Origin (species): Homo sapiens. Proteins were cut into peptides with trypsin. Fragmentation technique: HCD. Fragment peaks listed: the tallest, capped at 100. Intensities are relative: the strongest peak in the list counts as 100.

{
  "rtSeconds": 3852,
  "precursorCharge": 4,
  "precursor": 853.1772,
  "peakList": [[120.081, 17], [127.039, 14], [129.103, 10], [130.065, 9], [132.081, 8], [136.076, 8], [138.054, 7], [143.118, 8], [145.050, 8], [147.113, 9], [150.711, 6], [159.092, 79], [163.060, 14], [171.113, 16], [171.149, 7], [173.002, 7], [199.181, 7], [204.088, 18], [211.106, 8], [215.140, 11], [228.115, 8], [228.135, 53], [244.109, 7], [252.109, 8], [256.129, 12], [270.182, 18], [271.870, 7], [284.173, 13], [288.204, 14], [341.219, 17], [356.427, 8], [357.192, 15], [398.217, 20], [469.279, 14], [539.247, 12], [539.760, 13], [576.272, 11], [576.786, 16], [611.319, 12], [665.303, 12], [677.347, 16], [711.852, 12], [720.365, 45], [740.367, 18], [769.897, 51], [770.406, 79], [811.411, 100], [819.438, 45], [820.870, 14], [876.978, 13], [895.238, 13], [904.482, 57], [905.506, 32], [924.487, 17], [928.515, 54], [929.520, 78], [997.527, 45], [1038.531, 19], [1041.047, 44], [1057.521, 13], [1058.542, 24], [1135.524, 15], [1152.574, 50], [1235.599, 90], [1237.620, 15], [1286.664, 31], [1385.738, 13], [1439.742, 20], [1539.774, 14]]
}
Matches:
1. NPMFKFETTMTSWGLVVSSINNIAENVNHK picked at isotope +1, 85%
Molecular formula: C151H234N40O46S2 | Monoisotopic mass: 3407.6642 Da | Explained intensity: 58% | Bond coverage: 15 of 29 | Protein: Cobalamin binding intrinsic factor (CBLIF, P27352) | Position in protein: 354-383 | Measured neutral mass: 3408.680 Da (M+1 peak)
Labelled peaks:
mz,ion
147.113,y1+
284.173,y2+
398.217,y3+
611.319,y5+
740.367,y6+
811.411,y7+
924.487,y8+
1038.531,y9+
1152.574,y10+
576.786,y10++
1439.742,y13+
720.365,y13++
769.897,y14++
819.438,y15++
904.482,y17++
997.527,y18++
1041.047,y19++
129.103,y1-H2O+
711.852,y13-NH3++
539.760,b9-H2O++
820.870,b14-H2O++
143.118,int(GL-CO)
171.113,int(GL)
228.135,int(IN)
244.109,int(WG)
252.109,int(NH)
270.182,int(GLV)
357.192,int(WGL)
120.081,immonium F
159.092,immonium W
770.406,y14++ isotope